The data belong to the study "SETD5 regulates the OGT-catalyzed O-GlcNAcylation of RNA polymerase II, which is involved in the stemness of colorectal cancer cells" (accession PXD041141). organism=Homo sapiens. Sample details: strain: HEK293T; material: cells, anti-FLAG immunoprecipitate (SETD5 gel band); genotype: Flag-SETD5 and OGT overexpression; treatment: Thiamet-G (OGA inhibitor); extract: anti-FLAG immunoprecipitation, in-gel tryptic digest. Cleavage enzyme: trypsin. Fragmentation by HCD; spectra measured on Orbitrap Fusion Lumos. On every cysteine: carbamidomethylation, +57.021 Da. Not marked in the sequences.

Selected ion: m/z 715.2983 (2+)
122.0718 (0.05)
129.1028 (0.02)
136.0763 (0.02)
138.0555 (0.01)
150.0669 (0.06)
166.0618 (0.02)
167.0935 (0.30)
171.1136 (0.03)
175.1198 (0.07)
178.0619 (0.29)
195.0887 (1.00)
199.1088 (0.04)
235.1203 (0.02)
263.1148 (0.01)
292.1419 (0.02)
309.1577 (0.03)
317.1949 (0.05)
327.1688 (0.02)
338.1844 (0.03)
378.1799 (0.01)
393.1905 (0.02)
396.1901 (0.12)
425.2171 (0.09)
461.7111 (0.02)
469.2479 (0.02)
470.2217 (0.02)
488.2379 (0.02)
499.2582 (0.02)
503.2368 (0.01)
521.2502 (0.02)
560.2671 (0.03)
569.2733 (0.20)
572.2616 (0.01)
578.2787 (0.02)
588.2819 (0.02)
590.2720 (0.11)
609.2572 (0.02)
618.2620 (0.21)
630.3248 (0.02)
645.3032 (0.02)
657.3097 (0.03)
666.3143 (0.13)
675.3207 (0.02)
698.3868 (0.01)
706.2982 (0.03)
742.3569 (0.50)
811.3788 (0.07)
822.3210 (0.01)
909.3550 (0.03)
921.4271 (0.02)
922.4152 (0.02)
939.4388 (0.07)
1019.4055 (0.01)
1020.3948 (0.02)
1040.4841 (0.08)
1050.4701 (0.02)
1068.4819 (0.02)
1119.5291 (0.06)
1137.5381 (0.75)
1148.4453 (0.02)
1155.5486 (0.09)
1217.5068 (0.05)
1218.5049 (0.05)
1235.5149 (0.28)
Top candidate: GHPTQS[Phospho]PGYSYR [0.99]
Modified residues: phosphorylation on S6
Monoisotopic mass: 1428.5823 Da
Cleavages seen: 10 of 11
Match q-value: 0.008
Organism: Homo sapiens
Precursor neutral mass: 1428.582 Da
Identified fragments:
122.0718 (0.05) <?>
129.1028 (0.02) <?>
136.0763 (0.02) <immonium Y>
138.0555 (0.01) <?>
150.0669 (0.06) <?>
166.0618 (0.02) <?>
167.0935 (0.30) <a2+>
171.1136 (0.03) <PT-CO internal>
175.1198 (0.07) <y1+>
178.0619 (0.29) <?>
195.0887 (1.00) <b2+>
199.1088 (0.04) <PT internal>
235.1203 (0.02) <HP internal>
263.1148 (0.01) <?>
292.1419 (0.02) <b3+>
309.1577 (0.03) <PTQ-H2O internal>
317.1949 (0.05) <?>
327.1688 (0.02) <PTQ internal>
338.1844 (0.03) <y2+>
378.1799 (0.01) <?>
393.1905 (0.02) <b4+>
396.1901 (0.12) <?>
425.2171 (0.09) <y3+>
461.7111 (0.02) <?>
469.2479 (0.02) <?>
470.2217 (0.02) <y8-H3PO4++>
488.2379 (0.02) <?>
499.2582 (0.02) <?>
503.2368 (0.01) <b5-H2O+>
521.2502 (0.02) <b5+>
560.2671 (0.03) <?>
569.2733 (0.20) <y10-H3PO4++>
572.2616 (0.01) <?>
578.2787 (0.02) <?>
588.2819 (0.02) <y4+>
590.2720 (0.11) <b6-H3PO4+>
609.2572 (0.02) <y10-H2O++>
618.2620 (0.21) <y10++>
630.3248 (0.02) <?>
645.3032 (0.02) <y5+>
657.3097 (0.03) <?>
666.3143 (0.13) <prec-H3PO4++>
675.3207 (0.02) <?>
698.3868 (0.01) <?>
706.2982 (0.03) <prec-H2O++>
742.3569 (0.50) <y6+>
811.3788 (0.07) <y7-H3PO4+>
822.3210 (0.01) <?>
909.3550 (0.03) <y7+>
921.4271 (0.02) <?>
922.4152 (0.02) <?>
939.4388 (0.07) <y8-H3PO4+>
1019.4055 (0.01) <y8-H2O+>
1020.3948 (0.02) <y8-NH3+>
1040.4841 (0.08) <y9-H3PO4+>
1050.4701 (0.02) <?>
1068.4819 (0.02) <?>
1119.5291 (0.06) <?>
1137.5381 (0.75) <y10-H3PO4+>
1148.4453 (0.02) <?>
1155.5486 (0.09) <?>
1217.5068 (0.05) <y10-H2O+>
1218.5049 (0.05) <y10-H2O+ isotope>
1235.5149 (0.28) <y10+>